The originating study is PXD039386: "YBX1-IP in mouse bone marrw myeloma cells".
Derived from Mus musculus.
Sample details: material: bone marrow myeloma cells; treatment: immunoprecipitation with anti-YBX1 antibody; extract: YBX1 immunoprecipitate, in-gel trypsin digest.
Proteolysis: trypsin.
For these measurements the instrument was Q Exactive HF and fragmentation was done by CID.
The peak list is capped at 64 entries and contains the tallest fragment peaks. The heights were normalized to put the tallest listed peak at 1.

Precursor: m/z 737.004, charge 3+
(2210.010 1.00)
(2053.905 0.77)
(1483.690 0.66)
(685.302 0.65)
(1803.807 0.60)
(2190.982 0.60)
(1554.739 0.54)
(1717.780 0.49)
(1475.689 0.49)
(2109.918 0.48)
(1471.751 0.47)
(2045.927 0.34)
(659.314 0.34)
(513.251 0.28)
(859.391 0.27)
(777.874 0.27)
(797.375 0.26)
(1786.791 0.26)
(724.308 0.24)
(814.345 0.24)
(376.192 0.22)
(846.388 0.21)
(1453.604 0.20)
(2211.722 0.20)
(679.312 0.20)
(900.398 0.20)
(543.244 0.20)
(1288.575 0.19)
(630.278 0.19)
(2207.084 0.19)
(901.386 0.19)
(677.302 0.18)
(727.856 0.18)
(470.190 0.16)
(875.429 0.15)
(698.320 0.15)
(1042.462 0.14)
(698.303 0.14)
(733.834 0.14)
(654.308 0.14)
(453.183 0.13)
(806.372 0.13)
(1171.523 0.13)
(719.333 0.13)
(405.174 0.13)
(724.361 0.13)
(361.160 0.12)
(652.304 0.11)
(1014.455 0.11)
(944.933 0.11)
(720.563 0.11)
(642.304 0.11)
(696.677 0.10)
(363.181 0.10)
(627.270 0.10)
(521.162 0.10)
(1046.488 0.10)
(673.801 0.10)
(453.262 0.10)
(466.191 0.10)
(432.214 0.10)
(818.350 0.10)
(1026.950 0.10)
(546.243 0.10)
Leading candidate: VGTM[+15.9949]SYALQAEMNHFHSNR
Reliability: firm, 99%
Modified residues: oxidation on M4 | Molecular formula: C93H141N29O30S2 | Calculated monoisotopic mass: 2207.9841 Da | Intensity explained: 32% | Backbone bonds with an ion: 11 of 18 | From protein: Sorting nexin-9 (Snx9, Q91VH2) | Organism: Mus musculus
Peak labels:
- y3, 376.192
- b4, 405.174
- y4, 513.251
- y5-H2O, 642.304
- y11-NH3++, 677.302
- y12-NH3++, 733.834
- y13++, 777.874
- y6, 797.375
- y14++, 859.391
- y17++, 1026.950
- y8, 1042.462
- y9, 1171.523
- y12, 1483.690
- y13, 1554.739
- y14, 1717.780
- y15-H2O, 1786.791
- y18-CH4SO, 2045.927
- y18, 2109.918